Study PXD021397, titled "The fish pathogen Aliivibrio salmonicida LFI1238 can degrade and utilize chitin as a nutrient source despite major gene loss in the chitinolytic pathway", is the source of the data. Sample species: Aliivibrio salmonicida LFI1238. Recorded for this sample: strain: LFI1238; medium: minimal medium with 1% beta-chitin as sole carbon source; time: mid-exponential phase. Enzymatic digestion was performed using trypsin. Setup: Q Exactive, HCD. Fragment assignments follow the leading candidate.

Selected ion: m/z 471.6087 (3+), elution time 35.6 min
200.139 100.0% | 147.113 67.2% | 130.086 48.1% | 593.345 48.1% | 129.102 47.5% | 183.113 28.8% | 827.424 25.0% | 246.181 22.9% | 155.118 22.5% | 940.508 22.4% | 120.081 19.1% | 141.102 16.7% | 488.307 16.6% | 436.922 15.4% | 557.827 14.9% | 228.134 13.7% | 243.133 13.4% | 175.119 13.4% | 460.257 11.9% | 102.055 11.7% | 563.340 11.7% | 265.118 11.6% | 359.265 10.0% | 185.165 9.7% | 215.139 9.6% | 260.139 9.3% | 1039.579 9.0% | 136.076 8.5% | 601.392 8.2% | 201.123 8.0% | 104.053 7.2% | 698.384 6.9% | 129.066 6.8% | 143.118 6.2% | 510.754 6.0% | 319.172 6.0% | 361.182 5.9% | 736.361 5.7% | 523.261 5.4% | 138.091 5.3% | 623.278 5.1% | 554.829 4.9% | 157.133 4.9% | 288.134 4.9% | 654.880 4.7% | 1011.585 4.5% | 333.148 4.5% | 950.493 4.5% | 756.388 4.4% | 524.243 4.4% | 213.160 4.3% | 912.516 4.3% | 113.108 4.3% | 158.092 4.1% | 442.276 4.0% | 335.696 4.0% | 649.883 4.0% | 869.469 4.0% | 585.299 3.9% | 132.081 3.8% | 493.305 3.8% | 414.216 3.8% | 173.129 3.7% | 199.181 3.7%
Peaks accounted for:
mz,ion
147.113,y1 +K
246.181,y2 +V
359.265,y3 +L
488.307,y4 +E
601.392,y5 +I
493.305,y8++ +RDL
557.827,y9++ +E
593.345,y10++ +A
649.883,y11++ +L
228.134,b2 +NL
129.102,y1-H2O
130.086,y1-NH3
200.139,a2
185.165,int. LV-CO
213.160,int. LV
215.139,int. IE-CO
243.133,int. IE
102.055,imm(E)
Candidates, best first:
- NLAERDLIELVK (confidence 99%)
Calculated monoisotopic mass: 1411.8035 Da
Precursor mass error: +0.6 ppm
Share of listed intensity explained: 54%
Cleavages seen: 9 of 11
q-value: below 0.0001
From protein: Imidazole glycerol phosphate synthase subunit HisH (hisH, B6EJ91)
Position in protein: 59-70
Observed mass: 1411.804 Da